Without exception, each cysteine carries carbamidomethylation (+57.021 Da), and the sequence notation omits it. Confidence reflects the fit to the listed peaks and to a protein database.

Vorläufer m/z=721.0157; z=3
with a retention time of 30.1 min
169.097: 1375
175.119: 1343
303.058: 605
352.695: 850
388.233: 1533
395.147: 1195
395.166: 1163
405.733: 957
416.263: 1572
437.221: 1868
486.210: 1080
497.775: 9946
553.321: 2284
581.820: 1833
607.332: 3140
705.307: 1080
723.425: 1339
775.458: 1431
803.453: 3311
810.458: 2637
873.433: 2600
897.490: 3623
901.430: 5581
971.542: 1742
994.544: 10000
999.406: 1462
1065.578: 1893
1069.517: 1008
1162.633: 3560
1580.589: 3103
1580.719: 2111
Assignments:
169.097,internal PA
175.119,y1
395.147,internal RAS(+79.97)
405.733,y8(2+)
416.263,y4
497.775,y10(2+)
553.321,y5
581.820,y12(2+)
705.307,b7-98
723.425,y7
810.458,y8
897.490,y9
901.430,b9-98
994.544,y10
999.406,b9
1065.578,y11
1069.517,b11-98
1162.633,y12
Likeliest peptide: ALS(+79.97)GRAS(+79.97)PVPAPSSGLHAAVR
Conf.: confident
Other candidates: nothing close
Chemical formula: C86H147N29O32P2
Calculated monoisotopic mass: 2160.0242 Da
Error: +0.5 ppm
Protein: NHS-like protein 3 (NHSL3, Q9P206)
Residues: 856-876
Protein's organism: Homo sapiens
Residues the ladder does not order: A1-V9, G15-L16, A18-V20

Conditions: Sample from Homo sapiens. For digestion, trypsin was used. Acquired on Q Exactive HF with HCD.